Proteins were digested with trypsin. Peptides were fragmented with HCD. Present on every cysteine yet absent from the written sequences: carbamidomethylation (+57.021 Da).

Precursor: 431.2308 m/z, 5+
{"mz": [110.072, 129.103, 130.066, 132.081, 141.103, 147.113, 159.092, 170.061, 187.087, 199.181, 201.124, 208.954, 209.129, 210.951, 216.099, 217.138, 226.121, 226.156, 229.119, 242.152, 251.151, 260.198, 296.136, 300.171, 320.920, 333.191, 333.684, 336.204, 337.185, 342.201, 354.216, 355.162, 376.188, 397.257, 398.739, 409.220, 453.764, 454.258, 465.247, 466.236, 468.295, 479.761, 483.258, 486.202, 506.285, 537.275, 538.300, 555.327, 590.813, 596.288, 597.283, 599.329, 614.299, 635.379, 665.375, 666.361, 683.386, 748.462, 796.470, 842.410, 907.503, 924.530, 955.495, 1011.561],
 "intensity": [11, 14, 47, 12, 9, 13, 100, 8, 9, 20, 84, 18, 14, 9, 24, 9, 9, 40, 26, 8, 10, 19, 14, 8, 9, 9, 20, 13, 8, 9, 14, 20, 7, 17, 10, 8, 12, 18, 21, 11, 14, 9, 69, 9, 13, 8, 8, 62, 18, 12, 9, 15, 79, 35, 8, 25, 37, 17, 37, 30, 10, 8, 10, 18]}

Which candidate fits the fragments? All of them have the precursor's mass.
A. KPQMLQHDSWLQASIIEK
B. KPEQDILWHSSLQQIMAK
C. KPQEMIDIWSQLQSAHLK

The answer is C.

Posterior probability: 99%
Peak assignments: {"y1": 147.113, "y2": 260.198, "y3": 397.257, "y4": 468.295, "y5": 555.327, "y6": 683.386, "y7": 796.470, "y7^2": 398.739, "y8": 924.530, "y9": 1011.561, "y9^2": 506.285, "y10^2": 599.329, "b2": 226.156, "b3": 354.216, "b4": 483.258, "b5": 614.299, "b7": 842.410, "b8": 955.495, "y1-H2O": 129.103, "y5-NH3": 538.300, "y6-H2O": 665.375, "y6-NH3": 666.361, "y6-H2O^2": 333.191, "y6-NH3^2": 333.684, "y8-NH3": 907.503, "y8-H2O^2": 453.764, "y8-NH3^2": 454.258, "y10-NH3^2": 590.813, "b2-NH3": 209.129, "b3-H2O": 336.204, "b3-NH3": 337.185, "b4-H2O": 465.247, "b4-NH3": 466.236, "b5-H2O": 596.288, "ID-CO internal": 201.124, "SQ internal": 216.099, "PQ internal": 226.121, "ID internal": 229.119, "QL internal": 242.152, "HL internal": 251.151, "SAH internal": 296.136, "IW internal": 300.171, "IDI internal": 342.201, "PQE internal": 355.162, "SAHL internal": 409.220, "PQEM internal": 486.202, "immonium H": 110.072, "immonium W": 159.092}